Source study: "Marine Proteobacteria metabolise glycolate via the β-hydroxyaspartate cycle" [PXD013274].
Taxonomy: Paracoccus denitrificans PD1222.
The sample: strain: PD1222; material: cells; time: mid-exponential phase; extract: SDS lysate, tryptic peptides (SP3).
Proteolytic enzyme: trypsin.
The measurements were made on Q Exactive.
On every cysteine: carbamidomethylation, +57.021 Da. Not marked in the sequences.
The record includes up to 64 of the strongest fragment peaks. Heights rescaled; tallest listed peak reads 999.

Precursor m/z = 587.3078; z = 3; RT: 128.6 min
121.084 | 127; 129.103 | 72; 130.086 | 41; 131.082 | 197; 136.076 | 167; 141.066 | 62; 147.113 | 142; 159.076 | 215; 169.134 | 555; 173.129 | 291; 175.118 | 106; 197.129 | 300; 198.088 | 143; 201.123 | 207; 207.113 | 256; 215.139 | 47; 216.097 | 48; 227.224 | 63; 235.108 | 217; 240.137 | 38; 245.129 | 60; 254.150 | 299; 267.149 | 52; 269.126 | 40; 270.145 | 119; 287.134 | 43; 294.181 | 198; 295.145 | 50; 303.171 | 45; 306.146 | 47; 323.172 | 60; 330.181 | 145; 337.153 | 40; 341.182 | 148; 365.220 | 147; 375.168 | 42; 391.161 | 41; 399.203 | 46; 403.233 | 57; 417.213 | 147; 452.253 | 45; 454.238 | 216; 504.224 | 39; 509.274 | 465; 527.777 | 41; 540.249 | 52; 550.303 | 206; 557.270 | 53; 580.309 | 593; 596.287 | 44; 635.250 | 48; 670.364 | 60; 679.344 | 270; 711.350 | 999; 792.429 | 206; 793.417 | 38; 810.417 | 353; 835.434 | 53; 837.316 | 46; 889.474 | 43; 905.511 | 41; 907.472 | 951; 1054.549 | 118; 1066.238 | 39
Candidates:
* GTLSLSFFPVMAGSAFK (99%)
PTMs: none; Calculated monoisotopic mass: 1758.9015 Da; Error: +0.1 ppm; Matched intensity: 78%; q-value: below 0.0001; Protein match: Elongation factor G (fusA, A1B023); Residues: 261-277; Organism: Paracoccus denitrificans; Neutral mass: 1758.902 Da
Ion assignments: 147.113 y1, 294.181 y2, 365.220 y3, 452.253 y4, 509.274 y5, 580.309 y6, 711.350 y7, 810.417 y8, 907.472 y9, 454.238 y9++, 1054.549 y10, 527.777 y10++, 159.076 b2, 129.103 y1-H2O, 130.086 y1-NH3, 889.474 y9-H2O, 792.429 y15-H2O++, 141.066 b2-H2O, 254.150 b3-H2O, 341.182 b4-H2O, 835.434 b8-H2O, 131.082 a2, 169.134 PV-CO internal, 173.129 LS-CO internal, 197.129 PV internal, 198.088 AGS-H2O internal, 201.123 LS internal, 207.113 SF-CO internal, 215.139 TL internal, 216.097 AGS internal, 235.108 SF internal, 245.129 FP internal, 267.149 FF-CO internal, 287.134 AGSA internal, 295.145 FF internal, 306.146 SAF internal